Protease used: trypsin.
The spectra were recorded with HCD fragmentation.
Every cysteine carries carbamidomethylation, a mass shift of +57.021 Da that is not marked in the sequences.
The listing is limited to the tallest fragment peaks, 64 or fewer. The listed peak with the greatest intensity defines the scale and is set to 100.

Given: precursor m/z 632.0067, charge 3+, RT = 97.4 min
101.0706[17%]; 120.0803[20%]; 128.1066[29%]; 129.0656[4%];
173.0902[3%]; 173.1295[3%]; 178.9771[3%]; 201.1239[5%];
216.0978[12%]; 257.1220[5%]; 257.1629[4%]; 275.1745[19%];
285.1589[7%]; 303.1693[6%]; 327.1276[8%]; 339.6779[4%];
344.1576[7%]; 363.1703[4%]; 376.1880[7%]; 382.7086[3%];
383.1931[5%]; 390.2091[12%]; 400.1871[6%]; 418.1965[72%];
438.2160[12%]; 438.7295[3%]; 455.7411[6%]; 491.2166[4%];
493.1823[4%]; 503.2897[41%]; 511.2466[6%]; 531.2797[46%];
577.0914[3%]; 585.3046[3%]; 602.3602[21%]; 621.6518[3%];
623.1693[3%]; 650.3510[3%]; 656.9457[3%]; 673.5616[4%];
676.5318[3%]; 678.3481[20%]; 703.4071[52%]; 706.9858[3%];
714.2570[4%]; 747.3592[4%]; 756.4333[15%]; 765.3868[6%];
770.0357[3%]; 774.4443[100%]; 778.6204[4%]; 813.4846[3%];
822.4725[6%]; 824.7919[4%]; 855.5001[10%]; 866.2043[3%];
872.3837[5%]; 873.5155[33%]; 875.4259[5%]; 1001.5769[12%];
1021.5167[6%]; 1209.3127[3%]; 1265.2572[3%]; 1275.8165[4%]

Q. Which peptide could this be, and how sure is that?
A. [Acetyl]-LFDIFSQQVATVIQSR
Probability correct: 99%

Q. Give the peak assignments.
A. 101.07 Q immonium, 120.08 F immonium, 128.11 a_1, 173.09 internal AT, 173.13 internal TV-CO, 201.12 internal TV, 216.10 internal SQ, 257.12 internal QQ, 275.17 a_2, 285.16 b_2-H2O, 303.17 b_2, 344.16 internal SQQ, 376.19 internal FDI, 390.21 y_3, 400.19 b_3-H2O, 418.20 b_3, 503.29 y_4, 531.28 b_4, 602.36 y_5, 650.35 a_5, 678.35 b_5, 703.41 y_6, 756.43 y_7-H2O, 765.39 b_6, 774.44 y_7, 855.50 y_8-H2O, 873.52 y_8, 875.43 b_7-H2O, 1001.58 y_9

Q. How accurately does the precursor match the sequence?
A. Compared with the calculated m/z (632.0071), the error amounts to -0.7 ppm.

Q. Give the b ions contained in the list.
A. b2, b3, b4, b5 and b6.

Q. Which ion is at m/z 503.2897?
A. It is y_4 at m/z 503.2897: the last 4 residues (IQSR), charge 1+.